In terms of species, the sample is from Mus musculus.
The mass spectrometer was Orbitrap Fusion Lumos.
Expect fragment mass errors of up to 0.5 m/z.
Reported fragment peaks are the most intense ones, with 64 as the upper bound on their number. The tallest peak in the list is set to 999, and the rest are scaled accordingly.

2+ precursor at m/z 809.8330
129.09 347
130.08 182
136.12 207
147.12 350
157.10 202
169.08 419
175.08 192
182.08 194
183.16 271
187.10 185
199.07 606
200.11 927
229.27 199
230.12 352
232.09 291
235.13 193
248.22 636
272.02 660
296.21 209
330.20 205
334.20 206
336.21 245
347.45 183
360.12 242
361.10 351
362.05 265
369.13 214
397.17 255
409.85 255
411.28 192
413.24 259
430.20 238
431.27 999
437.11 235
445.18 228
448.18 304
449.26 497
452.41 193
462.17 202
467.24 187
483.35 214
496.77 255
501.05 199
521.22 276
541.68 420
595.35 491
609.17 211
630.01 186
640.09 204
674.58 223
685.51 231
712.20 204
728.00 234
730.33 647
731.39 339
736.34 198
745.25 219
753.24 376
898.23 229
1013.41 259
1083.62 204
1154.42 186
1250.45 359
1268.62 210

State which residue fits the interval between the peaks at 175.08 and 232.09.
Subtraction gives 57.01, which matches the residue mass of glycine (G) (57.02).

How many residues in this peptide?
A total of 14 residues.

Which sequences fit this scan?
AQAPAS(ph)PYNDYEGR
Reliability: 0.99
Competing matches: none

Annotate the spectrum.
Imm-Y: 136.12
y1-H2O: 157.10
y1: 175.08
b2-H2O: 182.08
b2-NH3: 183.16
b2: 200.11
y2: 232.09
y3: 361.10
a5: 411.28
y9-H3PO4(2+): 541.68
y6-NH3: 736.34
y6: 753.24
y8: 1013.41
y11-H3PO4: 1250.45

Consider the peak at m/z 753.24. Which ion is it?
Assignment for m/z 753.24: y6, i.e. the last 6 residues (NDYEGR), charge 1+.

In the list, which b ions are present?
b2.